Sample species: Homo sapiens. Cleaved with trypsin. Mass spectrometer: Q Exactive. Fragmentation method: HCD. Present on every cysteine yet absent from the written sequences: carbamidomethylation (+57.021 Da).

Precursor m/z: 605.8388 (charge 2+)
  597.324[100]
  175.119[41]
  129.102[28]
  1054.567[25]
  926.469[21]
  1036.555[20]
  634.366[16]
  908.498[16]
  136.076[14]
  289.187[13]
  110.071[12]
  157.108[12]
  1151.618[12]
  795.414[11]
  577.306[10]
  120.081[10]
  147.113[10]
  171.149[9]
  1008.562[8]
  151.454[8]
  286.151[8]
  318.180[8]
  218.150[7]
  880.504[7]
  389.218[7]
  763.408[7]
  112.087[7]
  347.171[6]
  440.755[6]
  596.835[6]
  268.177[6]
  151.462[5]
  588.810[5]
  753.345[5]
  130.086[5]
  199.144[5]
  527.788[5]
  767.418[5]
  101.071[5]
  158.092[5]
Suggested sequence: RKYEAFLQR (prob. 99%)
Molecular formula: C55H87N17O14 | Precursor mass error: +1.0 ppm | Intensity explained: 72% | Backbone bonds with an ion: 7 of 8 | From protein: Unconventional myosin-Ic (MYO1C, O00159) | Location: 666-674 | Protein's organism: Homo sapiens | Observed mass: 1209.663 Da
Annotated peaks:
Q immonium: 101.071
R-NH3 immonium: 112.087
F immonium: 120.081
Y immonium: 136.076
y1-H2O: 157.108
y1-NH3: 158.092
y1: 175.119
b2-NH3: 268.177
y2-NH3: 286.151
int. FLQ: 389.218
y8++: 527.788
b4: 577.306
p-H2O++: 596.835
p-NH3++: 597.324
y5: 634.366
y6: 763.408
a6: 767.418
b6: 795.414
a7: 880.504
b7: 908.498
y7: 926.469
a8: 1008.562
b8: 1036.555
y8: 1054.567